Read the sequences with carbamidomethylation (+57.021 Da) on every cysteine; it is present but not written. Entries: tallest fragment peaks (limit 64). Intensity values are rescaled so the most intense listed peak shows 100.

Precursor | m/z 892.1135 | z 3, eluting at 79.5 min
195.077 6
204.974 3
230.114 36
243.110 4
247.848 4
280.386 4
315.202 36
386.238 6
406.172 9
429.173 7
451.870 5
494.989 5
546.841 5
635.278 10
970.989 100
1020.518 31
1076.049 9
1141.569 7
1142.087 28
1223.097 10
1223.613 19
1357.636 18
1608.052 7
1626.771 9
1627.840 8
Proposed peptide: TQYNQVPSEDFERAPQSPTLAPAK (probable, 90%)
Modified residues: none; Chemical formula: C117H180N32O40; Monoisotopic mass: 2673.3035 Da; Error: +5.7 ppm; Intensity explained: 69%; Bonds covered: 7 of 23; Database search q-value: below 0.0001; Protein: Coxsackievirus and adenovirus receptor homolog (Cxadr, P97792); Protein positions: 316-339; Order taken from the database: T1-Q2, N4-Q5, P7-E9, D10-L20, P22-K24
Peak annotations:
195.077 6 n/a
204.974 3 n/a
230.114 36 b2
243.110 4 int(NQ)
247.848 4 n/a
280.386 4 n/a
315.202 36 y3
386.238 6 y4
406.172 9 int(QYN)
429.173 7 n/a
451.870 5 n/a
494.989 5 n/a
546.841 5 n/a
635.278 10 b5
970.989 100 y18++
1020.518 31 y19++
1076.049 9 y20-NH3++
1141.569 7 y21++
1142.087 28 n/a
1223.097 10 y22++
1223.613 19 n/a
1357.636 18 n/a
1608.052 7 n/a
1626.771 9 n/a
1627.840 8 y15

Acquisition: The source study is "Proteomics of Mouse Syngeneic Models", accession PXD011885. Species sampled: Mus musculus. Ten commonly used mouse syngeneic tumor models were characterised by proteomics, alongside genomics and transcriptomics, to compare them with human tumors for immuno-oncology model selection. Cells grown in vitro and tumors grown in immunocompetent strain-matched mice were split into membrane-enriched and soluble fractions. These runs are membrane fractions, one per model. Sample conditions: strain: LLCsr; tumor type: lung cancer; extract: membrane-enriched fraction. The proteins were cleaved with trypsin. Tandem mass spectra were obtained on Q Exactive by means of HCD fragmentation.